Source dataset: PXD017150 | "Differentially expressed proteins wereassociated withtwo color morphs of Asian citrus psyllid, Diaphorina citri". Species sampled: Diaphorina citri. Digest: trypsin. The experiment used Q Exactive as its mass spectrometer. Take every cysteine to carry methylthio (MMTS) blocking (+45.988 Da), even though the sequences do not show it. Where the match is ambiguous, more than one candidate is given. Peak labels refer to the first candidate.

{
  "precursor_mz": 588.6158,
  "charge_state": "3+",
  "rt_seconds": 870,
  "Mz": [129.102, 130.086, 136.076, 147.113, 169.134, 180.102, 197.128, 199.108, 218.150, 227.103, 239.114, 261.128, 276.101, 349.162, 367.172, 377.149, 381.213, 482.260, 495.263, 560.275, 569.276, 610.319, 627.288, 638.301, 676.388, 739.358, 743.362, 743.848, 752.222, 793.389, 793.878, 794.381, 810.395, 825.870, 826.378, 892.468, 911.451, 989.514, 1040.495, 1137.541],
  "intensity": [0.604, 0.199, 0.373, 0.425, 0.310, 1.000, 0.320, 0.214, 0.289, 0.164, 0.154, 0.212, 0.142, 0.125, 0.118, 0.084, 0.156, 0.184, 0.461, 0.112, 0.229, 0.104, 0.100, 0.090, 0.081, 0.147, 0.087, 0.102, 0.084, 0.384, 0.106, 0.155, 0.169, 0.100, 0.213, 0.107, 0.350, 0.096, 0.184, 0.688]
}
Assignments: 147.113 is y1; 218.150 is y2; 381.213 is y3; 482.260 is y4; 610.319 is y5; 739.358 is y6; 810.395 is y7; 911.451 is y8; 1040.495 is y9; 1137.541 is y10; 569.276 is y10(2+); 825.870 is y14(2+); 261.128 is b2; 627.288 is b5; 129.102 is y1-H2O; 130.086 is y1-NH3; 560.275 is y10-H2O(2+); 743.362 is y13-H2O(2+); 743.848 is y13-NH3(2+); 793.878 is y14-CH4SO(2+); 197.128 is b2-CH4SO; 199.108 is internal-PE-CO; 227.103 is internal-PE; 239.114 is internal-TH; 276.101 is internal-M(ox)Q; 349.162 is internal-QTH-H2O; 367.172 is internal-QTH; 377.149 is internal-M(ox)QT; 136.076 is imm. Y; 794.381 is y14-CH4SO(2+) M+1
Ranking:
1) LM(ox)QTHPETAEQTYAK | very strong
Molecular formula: C75H118N20O27S; Theoretical neutral mass: 1762.8196 Da; Matched intensity: 69%; Backbone bonds with an ion: 12 of 14; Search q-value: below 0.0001; Neutral mass: 1762.826 Da; Order not fixed by the main ion series: Q3-H5